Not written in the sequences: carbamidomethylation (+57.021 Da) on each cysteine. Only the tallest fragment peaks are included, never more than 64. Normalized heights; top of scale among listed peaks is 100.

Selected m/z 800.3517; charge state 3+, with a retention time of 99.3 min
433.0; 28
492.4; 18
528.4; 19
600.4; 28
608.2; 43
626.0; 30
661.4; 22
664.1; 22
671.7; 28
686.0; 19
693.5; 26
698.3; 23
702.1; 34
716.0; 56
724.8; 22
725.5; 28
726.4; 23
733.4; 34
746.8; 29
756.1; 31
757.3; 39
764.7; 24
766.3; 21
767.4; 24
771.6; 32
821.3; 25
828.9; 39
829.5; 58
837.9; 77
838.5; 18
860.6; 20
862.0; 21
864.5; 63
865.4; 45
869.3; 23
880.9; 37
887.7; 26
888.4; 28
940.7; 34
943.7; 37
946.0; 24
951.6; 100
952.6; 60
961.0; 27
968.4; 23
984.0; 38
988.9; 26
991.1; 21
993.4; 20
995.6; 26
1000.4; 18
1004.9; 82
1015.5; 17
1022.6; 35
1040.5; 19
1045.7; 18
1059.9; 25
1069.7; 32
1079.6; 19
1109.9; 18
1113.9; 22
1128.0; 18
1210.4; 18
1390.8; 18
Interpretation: (+27.99)-SYLSM(+15.99)VGSCCTSASPTVCFLK (medium); alternatively S(+27.99)YLSM(+15.99)VGSCCTSASPTVCFLK (very low); alternatively SYLS(+27.99)M(+15.99)VGSCCTSASPTVCFLK (very low)
Protein: Vitamin D-binding protein (GC, P02774); Species: Homo sapiens
Annotation (top candidate): 767.4 y6, 864.5 y7, 433.0 y7++, 951.6 y8, 1022.6 y9, 686.0 y12++, 766.3 y13++, 837.9 y15++, 887.7 y16++, 961.0 y17++, 1004.9 y18++, 869.3 b8, 724.8 b13++, 995.6 y18-H2O++, 716.0 b13-H2O++, 865.4 y7 M+1, 952.6 y8 M+1

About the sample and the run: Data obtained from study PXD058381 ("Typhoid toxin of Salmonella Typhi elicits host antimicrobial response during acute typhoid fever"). The sample originates from Homo sapiens. The sample: material: blood plasma, immunodepleted of 14 abundant proteins. Protease used: trypsin. Mass spectrometer: LTQ Orbitrap Elite. Fragmentation method: CID. Fragment m/z values are accurate only to about 0.5.